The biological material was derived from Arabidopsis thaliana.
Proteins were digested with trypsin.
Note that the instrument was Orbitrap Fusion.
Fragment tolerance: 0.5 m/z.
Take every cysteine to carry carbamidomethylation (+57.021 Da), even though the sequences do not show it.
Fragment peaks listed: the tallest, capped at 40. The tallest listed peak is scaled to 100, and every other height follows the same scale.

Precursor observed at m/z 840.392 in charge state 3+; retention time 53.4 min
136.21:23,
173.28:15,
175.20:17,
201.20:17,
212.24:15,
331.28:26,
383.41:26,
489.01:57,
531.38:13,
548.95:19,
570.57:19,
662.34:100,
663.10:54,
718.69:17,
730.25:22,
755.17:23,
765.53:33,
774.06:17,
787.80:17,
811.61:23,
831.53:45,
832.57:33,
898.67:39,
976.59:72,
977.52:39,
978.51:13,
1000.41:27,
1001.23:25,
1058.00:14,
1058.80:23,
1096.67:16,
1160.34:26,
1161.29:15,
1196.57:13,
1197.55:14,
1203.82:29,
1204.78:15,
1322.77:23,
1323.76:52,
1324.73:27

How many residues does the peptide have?
23 residues long.

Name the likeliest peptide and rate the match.
ISGFDGM[Oxidation]SSLGQPSYPNPHLQDR, almost certain

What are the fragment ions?
imm. Y at 136.21 | a(2) at 173.28 | y(1) at 175.20 | b(2) at 201.20 | y(6)^2+ at 383.41 | y(8)^2+ at 489.01 | y(4) at 531.38 | y(9)^2+ or y(15)^3+ at 570.57 | y(11)^2+ at 662.34 | y(13)^2+ at 755.17 | y(6) at 765.53 | y(21)^3+ at 774.06 | y(14)^2+ at 811.61 | y(16)^2+ at 898.67 | y(8) at 976.59 | y(8) 13C at 977.52 | y(18)^2+ at 1000.41 | y(19)^2+ at 1058.00 | y(21)^2+ at 1160.34 | b(12) at 1196.57 | y(22)^2+ at 1203.82 | y(11) at 1323.76 | y(11) 13C at 1324.73